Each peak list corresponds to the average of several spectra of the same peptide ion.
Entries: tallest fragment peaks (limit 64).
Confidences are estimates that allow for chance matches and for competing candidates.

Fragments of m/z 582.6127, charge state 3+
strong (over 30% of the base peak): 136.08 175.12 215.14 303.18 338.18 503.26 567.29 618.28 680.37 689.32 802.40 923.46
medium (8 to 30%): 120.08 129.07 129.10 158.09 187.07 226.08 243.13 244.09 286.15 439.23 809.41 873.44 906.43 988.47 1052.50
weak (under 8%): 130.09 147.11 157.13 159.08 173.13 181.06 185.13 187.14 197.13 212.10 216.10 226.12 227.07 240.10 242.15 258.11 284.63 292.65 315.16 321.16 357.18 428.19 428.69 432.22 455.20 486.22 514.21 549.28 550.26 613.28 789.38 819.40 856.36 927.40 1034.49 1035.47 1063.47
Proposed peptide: QC(cam)KNVQDAIADAEQR
Estimated confidence: 99%
Modified residues: carbamidomethylation on C2
Elemental formula: C69H116N24O27S
Protein: Keratin, type II cytoskeletal 2 epidermal (KRT2, P35908)
Residues: 416-430
Peak assignments: {"689.32": "y6", "503.26": "y4", "175.12": "y1", "618.28": "y5", "303.18": "y2", "802.40": "y7", "244.09": "internal-QD", "873.44": "y8", "988.47": "y9", "158.09": "y1-17", "286.15": "y2-17", "187.07": "internal-DA", "613.28": "b5-17", "432.22": "y3", "159.08": "internal-DA-28", "185.13": "internal-AI", "157.13": "internal-AI-28", "856.36": "b7-17", "240.10": "internal-EQ-18", "514.21": "b4-17", "258.11": "internal-EQ", "428.19": "b7-18^2", "428.69": "b7-17^2", "216.10": "internal-QD-28", "927.40": "b8-17"}

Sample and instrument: Source organism: Homo sapiens. Fragmentation by HCD.